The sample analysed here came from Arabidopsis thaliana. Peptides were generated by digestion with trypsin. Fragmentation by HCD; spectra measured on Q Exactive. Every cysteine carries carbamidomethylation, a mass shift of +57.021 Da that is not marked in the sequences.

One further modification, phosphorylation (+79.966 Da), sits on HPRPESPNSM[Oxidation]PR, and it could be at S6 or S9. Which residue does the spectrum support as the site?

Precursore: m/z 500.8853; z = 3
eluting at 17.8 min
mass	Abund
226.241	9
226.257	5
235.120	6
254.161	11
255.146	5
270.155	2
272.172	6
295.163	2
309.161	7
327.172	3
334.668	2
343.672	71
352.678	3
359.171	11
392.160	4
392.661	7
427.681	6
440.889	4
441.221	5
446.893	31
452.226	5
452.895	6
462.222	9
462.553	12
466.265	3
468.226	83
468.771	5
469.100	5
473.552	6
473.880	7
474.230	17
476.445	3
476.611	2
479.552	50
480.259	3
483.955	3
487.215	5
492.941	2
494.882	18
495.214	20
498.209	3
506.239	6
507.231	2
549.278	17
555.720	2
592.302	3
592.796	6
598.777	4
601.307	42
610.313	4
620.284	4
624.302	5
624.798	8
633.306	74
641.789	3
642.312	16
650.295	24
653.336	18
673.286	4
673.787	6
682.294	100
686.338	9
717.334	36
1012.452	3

The site is S6: HPRPES[Phospho]PNSM[Oxidation]PR. S6 fits y6²⁺ at 359.171, b6²⁺ at 392.661 and y6 at 717.334; the alternative, S9, fails to.

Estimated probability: 0.99
Fragment ions:
235.120,b2
254.161,y2-H2O
255.146,y2-NH3
272.172,y2
309.161,b5²⁺
327.172,y6-CH4SO²⁺
343.672,b6-H3PO4²⁺
359.171,y6²⁺
392.661,b6²⁺
468.226,precursor-H3PO4³⁺
479.552,precursor-CH4SO³⁺
480.259,internal PRPE
494.882,precursor-H2O³⁺
495.214,precursor-NH3³⁺
498.209,b8²⁺
506.239,y4
555.720,y9²⁺
620.284,y5
633.306,y11-H3PO4²⁺
650.295,y11-CH4SO²⁺
653.336,y6-CH4SO
673.286,y11-H2O²⁺
673.787,y11-NH3²⁺
682.294,y11²⁺
686.338,b6-H3PO4
717.334,y6
1012.452,y9-H3PO4